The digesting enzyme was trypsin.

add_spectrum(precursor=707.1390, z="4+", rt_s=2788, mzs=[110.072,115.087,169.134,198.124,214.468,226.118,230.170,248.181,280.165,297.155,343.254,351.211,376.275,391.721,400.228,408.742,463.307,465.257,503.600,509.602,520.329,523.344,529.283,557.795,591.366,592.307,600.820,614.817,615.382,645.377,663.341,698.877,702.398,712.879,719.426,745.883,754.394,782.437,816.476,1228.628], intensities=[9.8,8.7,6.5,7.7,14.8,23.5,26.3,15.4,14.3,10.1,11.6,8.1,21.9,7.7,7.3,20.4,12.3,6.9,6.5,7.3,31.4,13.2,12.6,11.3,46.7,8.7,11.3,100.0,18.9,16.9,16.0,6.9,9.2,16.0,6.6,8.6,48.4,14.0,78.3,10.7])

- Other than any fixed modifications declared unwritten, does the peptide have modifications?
  Yes, the peptide is modified: a TMT 6/10/11-plex tag on the N-terminus and a TMT 6/10/11-plex tag on K23.

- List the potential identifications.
  [TMT6plex]-SQTVHFQGNPVTVANSIPQAGSK[TMT6plex]
Conf.: near certain
Other possibilities: none found

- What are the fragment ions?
  110.072 Imm-H, 198.124 int(PQ-CO), 226.118 int(PQ), 230.170 whole tag, 297.155 int(PQA), 351.211 y5-H2O++, 376.275 y1+, 391.721 b5++, 400.228 y6-NH3++, 408.742 y6++, 463.307 y2+, 465.257 b6++, 520.329 y3+, 529.283 b7++, 557.795 b8++, 591.366 y4+, 614.817 b9++, 645.377 b4+, 663.341 b10++, 702.398 y5-NH3+, 712.879 b11++, 719.426 y5+, 754.394 b12-H2O++, 782.437 b5+, 816.476 y6+, 1228.628 b9+

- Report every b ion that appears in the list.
  b4, b5, b6, b7, b8, b9, b10 and b11.

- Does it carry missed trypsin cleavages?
  Zero.

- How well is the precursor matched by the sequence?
  Calculated m/z: 707.1382; error: +1.1 ppm.

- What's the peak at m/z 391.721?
  m/z 391.721, ion b5++, the first 5 residues (SQTVH), charge 2+.